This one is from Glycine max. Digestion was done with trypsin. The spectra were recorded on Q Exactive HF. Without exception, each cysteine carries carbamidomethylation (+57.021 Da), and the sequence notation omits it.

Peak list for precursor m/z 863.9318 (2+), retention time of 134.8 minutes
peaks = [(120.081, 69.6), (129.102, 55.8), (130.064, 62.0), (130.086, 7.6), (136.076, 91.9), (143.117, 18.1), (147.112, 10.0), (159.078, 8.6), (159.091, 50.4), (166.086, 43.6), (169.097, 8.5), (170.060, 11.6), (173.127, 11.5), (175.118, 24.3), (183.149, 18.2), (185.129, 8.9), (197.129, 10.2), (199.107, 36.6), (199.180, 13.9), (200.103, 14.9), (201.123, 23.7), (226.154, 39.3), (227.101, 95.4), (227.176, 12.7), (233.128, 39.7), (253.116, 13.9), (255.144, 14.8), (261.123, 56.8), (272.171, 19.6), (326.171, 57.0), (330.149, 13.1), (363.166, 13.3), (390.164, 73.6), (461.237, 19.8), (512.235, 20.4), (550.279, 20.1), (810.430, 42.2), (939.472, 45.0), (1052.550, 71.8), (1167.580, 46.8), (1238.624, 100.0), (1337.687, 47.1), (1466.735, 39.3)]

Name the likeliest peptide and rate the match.
YPEVADLEFLMFPR
Chance of being right: 99%

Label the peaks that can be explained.
y1	175.118
y2	272.171
y4	550.279
y6	810.430
y7	939.472
y8	1052.550
y9	1167.580
y10	1238.624
y11	1337.687
y12	1466.735
b2	261.123
b3	390.164
y2-NH3	255.144
y7-H2O^2+	461.237
a2	233.128
PE-CO internal	199.107
PE internal	227.101
PEV internal	326.171
PEVAD internal	512.235
imm. F	120.081
imm. Y	136.076

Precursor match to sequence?
The m/z calculates to 863.9291, so the error is +3.1 ppm.

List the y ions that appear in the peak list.
y1, y2, y4, y6, y7, y8, y9, y10, y11 and y12.

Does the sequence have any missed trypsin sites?
The peptide contains none.

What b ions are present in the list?
b2 and b3.